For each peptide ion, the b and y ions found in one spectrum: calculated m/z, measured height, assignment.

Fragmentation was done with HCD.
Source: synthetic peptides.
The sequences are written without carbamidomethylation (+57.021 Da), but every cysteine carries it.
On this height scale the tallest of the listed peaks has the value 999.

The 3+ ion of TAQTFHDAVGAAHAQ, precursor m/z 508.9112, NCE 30
147.076, 689 [y1]
173.092, 999 [b2]
218.114, 120 [y2]
249.127, 40 [y5^2]
277.638, 40 [y6^2]
301.151, 80 [b3]
355.172, 180 [y3]
401.180, 40 [b7^2]
426.210, 130 [y4]
488.733, 320 [y10^2]
497.247, 100 [y5]
554.268, 819 [y6]
562.268, 150 [y11^2]
612.791, 450 [y12^2]
653.337, 160 [y7]
676.821, 839 [y13^2]
689.829, 160 [b14^2]
712.339, 420 [y14^2]
724.374, 120 [y8]
839.401, 180 [y9]
872.390, 140 [b8]
971.458, 40 [b9]
976.460, 70 [y10]

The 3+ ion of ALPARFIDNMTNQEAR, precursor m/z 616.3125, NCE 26
175.119, 20 [y1]
185.128, 100 [b2]
246.156, 40 [y2]
359.678, 30 [y6^2]
375.199, 30 [y3]
503.257, 50 [y4]
617.300, 140 [y5]
718.348, 180 [y6]
783.378, 40 [y13^2]
831.904, 999 [y14^2]
849.388, 20 [y7]
963.431, 30 [y8]
998.542, 30 [b9]
1078.458, 20 [y9]

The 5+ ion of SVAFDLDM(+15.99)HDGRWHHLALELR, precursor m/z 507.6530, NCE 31
175.119, 130 [y1]
187.108, 430 [b2]
258.145, 80 [b3]
288.203, 390 [y2]
417.246, 70 [y3]
426.259, 240 [y7^2]
463.262, 110 [y11^3]
494.788, 50 [y8^2]
501.604, 20 [y12^3]
530.330, 140 [y4]
547.290, 120 [y13^3]
596.302, 200 [y14^3]
601.367, 490 [y5]
634.644, 210 [y15^3]
665.878, 20 [y10^2]
672.339, 300 [y16^3]
694.389, 210 [y11^2]
710.681, 999 [y17^3]
714.451, 290 [y6]
751.902, 130 [y12^2]
759.704, 170 [y18^3]
820.432, 140 [y13^2]
842.370, 20 [b14^2]
851.510, 110 [y7]
893.950, 40 [y14^2]
951.463, 20 [y15^2]

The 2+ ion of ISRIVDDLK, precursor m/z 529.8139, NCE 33
147.113, 420 [y1]
201.123, 50 [b2]
260.197, 480 [y2]
357.224, 40 [b3]
375.224, 50 [y3]
400.219, 40 [b7^2]
470.309, 20 [b4]
490.251, 20 [y4]
569.377, 20 [b5]
589.319, 30 [y5]
684.404, 210 [b6]
702.403, 50 [y6]
799.431, 999 [b7]
912.515, 160 [b8]
945.536, 20 [y8]

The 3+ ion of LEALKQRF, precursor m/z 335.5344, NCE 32
166.086, 140 [y1]
243.134, 110 [b2]
289.674, 110 [y4^2]
322.187, 150 [y2]
346.216, 100 [y5^2]
381.735, 130 [y6^2]
450.246, 739 [y3]
578.341, 999 [y4]
691.425, 380 [y5]
762.462, 50 [y6]

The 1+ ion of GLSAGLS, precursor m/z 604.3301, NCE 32
171.113, 818 [b2]
219.134, 288 [y2]
258.145, 999 [b3]
276.155, 166 [y3]
329.182, 741 [b4]
347.193, 166 [y4]
386.203, 908 [b5]
434.225, 106 [y5]
499.287, 272 [b6]